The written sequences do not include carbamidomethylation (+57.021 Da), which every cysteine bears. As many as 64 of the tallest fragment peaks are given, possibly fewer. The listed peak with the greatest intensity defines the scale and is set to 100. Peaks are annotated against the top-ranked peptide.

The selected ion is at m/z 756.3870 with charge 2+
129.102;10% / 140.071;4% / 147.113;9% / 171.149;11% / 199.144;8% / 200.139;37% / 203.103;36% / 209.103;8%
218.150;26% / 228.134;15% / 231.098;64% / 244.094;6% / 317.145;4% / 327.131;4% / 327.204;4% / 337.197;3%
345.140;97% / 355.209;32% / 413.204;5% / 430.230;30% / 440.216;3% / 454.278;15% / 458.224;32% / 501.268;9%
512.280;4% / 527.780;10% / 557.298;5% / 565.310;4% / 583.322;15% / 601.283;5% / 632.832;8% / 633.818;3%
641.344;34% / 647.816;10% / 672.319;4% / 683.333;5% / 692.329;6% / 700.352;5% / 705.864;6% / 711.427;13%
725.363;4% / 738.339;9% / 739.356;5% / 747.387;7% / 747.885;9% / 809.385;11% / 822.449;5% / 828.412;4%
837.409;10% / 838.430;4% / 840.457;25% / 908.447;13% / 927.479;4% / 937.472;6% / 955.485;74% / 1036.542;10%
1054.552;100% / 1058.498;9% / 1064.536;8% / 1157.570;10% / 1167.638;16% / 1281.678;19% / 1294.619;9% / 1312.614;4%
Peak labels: 1054.552 y9+, 345.140 b3+, 955.485 y8+, 231.098 b2+, 200.139 y2-H2O+, 203.103 a2+, 641.344 y11++, 458.224 b4+, 355.209 y3+, 430.230 a4+, 218.150 y2+, 840.457 y7+, 1281.678 y11+, 1167.638 y10+, 454.278 y4+, 228.134 internal NI, 583.322 y5+, 1036.542 y9-H2O+, 647.816 b11++, 1157.570 b10+, 129.102 y1-H2O+, 527.780 y9++, 1294.619 b11+, 1058.498 b9+, 747.885 precursor-H2O++ isotope, 147.113 y1+, 209.103 internal HA, 632.832 y11-NH3++, 747.387 precursor-H2O++, 937.472 y8-H2O+, 705.864 y12++, 244.094 internal EN, 557.298 b5+, 683.333 b12++, 822.449 y7-H2O+, 327.131 b3-H2O+, 327.204 internal NIV, 565.310 y5-H2O+, 672.319 b6+, 317.145 a3+, 337.197 y3-H2O+, 440.216 b4-H2O+
Sequence: TENIVDEKEVHAK
Chance of being right: 99%
Modified residues: none | Precursor mass error: -2.2 ppm | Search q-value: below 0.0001 | Residues the ladder does not order: E7-K8

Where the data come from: The sample was taken from Dicentrarchus labrax. The sample: material: blood serum. Proteins were subjected to digestion with trypsin. The experiment used Orbitrap Exploris 480 as its mass spectrometer.